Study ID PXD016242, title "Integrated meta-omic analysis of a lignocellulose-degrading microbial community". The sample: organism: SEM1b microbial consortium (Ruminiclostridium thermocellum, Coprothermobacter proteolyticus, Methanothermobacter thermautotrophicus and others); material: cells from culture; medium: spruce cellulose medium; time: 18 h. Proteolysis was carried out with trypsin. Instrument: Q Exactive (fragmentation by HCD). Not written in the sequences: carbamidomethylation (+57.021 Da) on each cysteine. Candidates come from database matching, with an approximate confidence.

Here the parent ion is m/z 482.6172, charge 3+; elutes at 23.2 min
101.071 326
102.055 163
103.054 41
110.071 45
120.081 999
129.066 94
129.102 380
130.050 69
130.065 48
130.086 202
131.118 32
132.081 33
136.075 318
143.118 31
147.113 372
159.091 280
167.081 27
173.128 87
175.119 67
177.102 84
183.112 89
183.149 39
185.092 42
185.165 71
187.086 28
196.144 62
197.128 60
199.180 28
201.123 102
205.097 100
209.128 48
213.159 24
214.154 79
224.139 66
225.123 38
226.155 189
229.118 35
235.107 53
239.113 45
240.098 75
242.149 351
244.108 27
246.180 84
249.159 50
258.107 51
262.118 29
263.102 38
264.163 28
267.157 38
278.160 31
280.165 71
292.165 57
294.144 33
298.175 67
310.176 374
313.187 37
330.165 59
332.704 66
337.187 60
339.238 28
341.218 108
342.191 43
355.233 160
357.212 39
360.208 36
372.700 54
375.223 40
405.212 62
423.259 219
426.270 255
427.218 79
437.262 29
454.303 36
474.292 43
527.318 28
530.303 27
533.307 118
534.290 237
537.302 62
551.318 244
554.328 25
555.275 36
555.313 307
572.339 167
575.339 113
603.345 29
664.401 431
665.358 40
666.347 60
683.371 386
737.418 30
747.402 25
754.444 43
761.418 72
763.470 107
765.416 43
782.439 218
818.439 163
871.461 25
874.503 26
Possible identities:
1. KPSLEQVIQLYK | 99%
Modified residues: none
Calculated monoisotopic mass: 1444.8290 Da
Precursor mass error: +0.6 ppm
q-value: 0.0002
Protein match: NADPH-dependent butanol dehydrogenase (COPRO5265_1050, B5Y9C1)
Position in protein: 356-367
Organism: Coprothermobacter proteolyticus
Residues the ladder does not order: K1-P2
Fragment matches: 147.113 = y1+, 310.176 = y2+, 423.259 = y3+, 551.318 = y4+, 664.401 = y5+, 332.704 = y5++, 763.470 = y6+, 226.155 = b2+, 313.187 = b3+, 426.270 = b4+, 555.313 = b5+, 278.160 = b5++, 683.371 = b6+, 342.191 = b6++, 782.439 = b7+, 129.102 = y1-H2O+, 130.086 = y1-NH3+, 292.165 = y2-H2O+, 533.307 = y4-H2O+, 534.290 = y4-NH3+, 874.503 = y7-NH3+, 209.128 = b2-NH3+, 537.302 = b5-H2O+, 665.358 = b6-H2O+, 666.347 = b6-NH3+, 765.416 = b7-NH3+, 527.318 = a5+, 754.444 = a7+, 280.165 = internal PSL-H2O, 298.175 = internal PSL, 330.165 = internal SLE, 341.218 = internal QVI, 355.233 = internal IQL, 405.212 = internal QLY, 427.218 = internal PSLE, 454.303 = internal VIQL, 555.275 = internal PSLEQ, 101.071 = immonium Q, 102.055 = immonium E, 136.075 = immonium Y